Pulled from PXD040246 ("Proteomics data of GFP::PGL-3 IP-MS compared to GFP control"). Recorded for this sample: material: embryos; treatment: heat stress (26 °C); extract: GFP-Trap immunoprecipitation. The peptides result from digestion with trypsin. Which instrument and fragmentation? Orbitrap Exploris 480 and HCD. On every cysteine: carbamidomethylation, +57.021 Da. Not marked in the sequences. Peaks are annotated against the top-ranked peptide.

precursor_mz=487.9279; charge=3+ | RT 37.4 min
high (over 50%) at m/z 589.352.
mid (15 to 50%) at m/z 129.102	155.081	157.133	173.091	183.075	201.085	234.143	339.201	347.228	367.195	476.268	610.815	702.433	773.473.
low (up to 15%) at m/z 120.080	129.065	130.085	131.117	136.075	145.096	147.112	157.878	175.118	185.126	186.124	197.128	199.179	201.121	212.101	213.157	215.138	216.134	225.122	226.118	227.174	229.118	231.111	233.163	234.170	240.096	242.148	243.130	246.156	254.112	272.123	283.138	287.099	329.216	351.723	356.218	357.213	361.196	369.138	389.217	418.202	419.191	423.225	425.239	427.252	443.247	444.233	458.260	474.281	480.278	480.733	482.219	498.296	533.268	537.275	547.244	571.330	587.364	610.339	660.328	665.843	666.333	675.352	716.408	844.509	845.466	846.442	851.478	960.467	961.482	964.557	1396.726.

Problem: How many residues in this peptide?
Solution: Its length is 13 residues.

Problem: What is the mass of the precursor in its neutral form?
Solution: 1460.762 Da, where the mass equals 3 times (m/z − 1.00728).

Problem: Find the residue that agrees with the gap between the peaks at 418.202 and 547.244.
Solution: Spacing 129.042 -> glutamate (E), residue mass 129.043.

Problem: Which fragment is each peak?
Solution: {"y1+ +R": 175.118, "y4+ +GAD": 418.202, "y5+ +E": 547.244, "y6+ +L": 660.328, "y8++ +GK": 423.225, "y9+ +D": 960.467, "y9++": 480.733, "y10++ +L": 537.275, "y11++ +F": 610.815, "b2+ +IQ": 242.148, "b3+ +F": 389.217, "b8++": 458.260, "y12-H2O++": 665.843, "y12-NH3++": 666.333, "b2-NH3+": 225.122, "imm. F": 120.080}

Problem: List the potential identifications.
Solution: IQFLDGKLEGADR
Assignment confidence: 0.99
Alternatives: none found

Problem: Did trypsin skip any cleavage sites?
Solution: 1 left uncut: after K7.

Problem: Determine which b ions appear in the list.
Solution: b2, b3 and b8.

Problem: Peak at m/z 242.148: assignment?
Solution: The peak at m/z 242.148 comes from b2+, that is, the first 2 residues (IQ), charge 1+.

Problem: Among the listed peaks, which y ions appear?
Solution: y1, y4, y5, y6, y8, y9, y10 and y11.